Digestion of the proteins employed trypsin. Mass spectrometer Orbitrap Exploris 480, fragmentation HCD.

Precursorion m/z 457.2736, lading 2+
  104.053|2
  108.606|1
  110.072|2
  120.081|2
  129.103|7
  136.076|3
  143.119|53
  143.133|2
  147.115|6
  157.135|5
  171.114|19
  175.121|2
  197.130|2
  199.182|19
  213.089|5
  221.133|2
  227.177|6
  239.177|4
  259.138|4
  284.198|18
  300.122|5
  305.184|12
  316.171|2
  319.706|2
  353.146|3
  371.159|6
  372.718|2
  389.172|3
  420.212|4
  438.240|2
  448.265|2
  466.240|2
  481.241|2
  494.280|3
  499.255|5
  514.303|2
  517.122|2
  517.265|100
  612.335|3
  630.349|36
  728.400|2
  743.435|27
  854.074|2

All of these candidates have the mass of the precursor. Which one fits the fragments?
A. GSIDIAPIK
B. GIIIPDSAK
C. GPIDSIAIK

GIIIPDSAK, candidate B. Totals of matched b and y ions: 1 for A, 9 for B and 1 for C.

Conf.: 0.99
Annotated peaks: y5+ 517.265 | a2+ 143.119 | y6+ 630.349 | y7+ 743.435 | II-CO internal 199.182 | b2+ 171.114 | b3+ 284.198 | y3+ 305.184 | y1-H2O+ 129.103 | PDSA internal 371.159 | y1+ 147.115 | II internal 227.177 | y5-H2O+ 499.255 | PDS internal 300.122 | PD internal 213.089 | y5++ 259.138 | y4+ 420.212 | y6-H2O+ 612.335 | p-H2O++ 448.265